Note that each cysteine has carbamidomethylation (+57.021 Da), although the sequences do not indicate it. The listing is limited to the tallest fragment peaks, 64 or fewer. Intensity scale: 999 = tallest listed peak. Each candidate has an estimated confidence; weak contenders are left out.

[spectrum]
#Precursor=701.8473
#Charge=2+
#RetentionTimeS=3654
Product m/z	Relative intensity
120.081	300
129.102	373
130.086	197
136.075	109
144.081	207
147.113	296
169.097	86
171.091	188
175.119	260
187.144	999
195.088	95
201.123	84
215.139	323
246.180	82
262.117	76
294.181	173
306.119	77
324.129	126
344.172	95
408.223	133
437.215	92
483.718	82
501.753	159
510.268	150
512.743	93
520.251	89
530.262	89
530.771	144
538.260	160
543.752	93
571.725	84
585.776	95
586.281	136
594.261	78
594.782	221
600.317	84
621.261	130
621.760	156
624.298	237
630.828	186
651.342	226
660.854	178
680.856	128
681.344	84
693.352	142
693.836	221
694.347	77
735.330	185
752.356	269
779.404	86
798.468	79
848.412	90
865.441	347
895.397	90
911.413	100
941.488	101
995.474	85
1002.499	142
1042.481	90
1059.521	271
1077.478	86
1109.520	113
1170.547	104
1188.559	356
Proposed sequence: TIQ[Deamidated]GHLQSENFK
Chance of being right: 0.99
Formula: C61H95N17O21; Monoisotopic mass: 1401.6888 Da; Share of listed intensity explained: 64%; Bond coverage: 9 of 11; Protein: U2 snRNP-associated SURP motif-containing protein (U2SURP, O15042); Residues: 636-647; Taxon: Homo sapiens; Observed mass: 1401.680 Da; Order not shown by the fragments: T1-I2, S8-E9
Peaks accounted for: imm F = 120.081, y1-H2O = 129.102, y1-NH3 = 130.086, y1 = 147.113, a2 = 187.144, int. GH = 195.088, b2 = 215.139, int. NF = 262.117, y2 = 294.181, int. Q[Deamidated]GH = 324.129, y3 = 408.223, int. IQ[Deamidated]GH = 437.215, y8²⁺ = 501.753, a5 = 510.268, b5-H2O = 520.251, y9²⁺ = 530.262, b5 = 538.260, y10-H2O²⁺ = 585.776, y10-H2O²⁺ iso1 = 586.281, y10²⁺ = 594.782, y5 = 624.298, b6 = 651.342, y6-NH3 = 735.330, y6 = 752.356, b7 = 779.404, y7 = 865.441, b9 = 995.474, y8 = 1002.499, y9 = 1059.521, b10 = 1109.520, y10-H2O = 1170.547, y10 = 1188.559

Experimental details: Sampled organism(s): Homo sapiens. Cleavage enzyme: trypsin. Frag. method: HCD.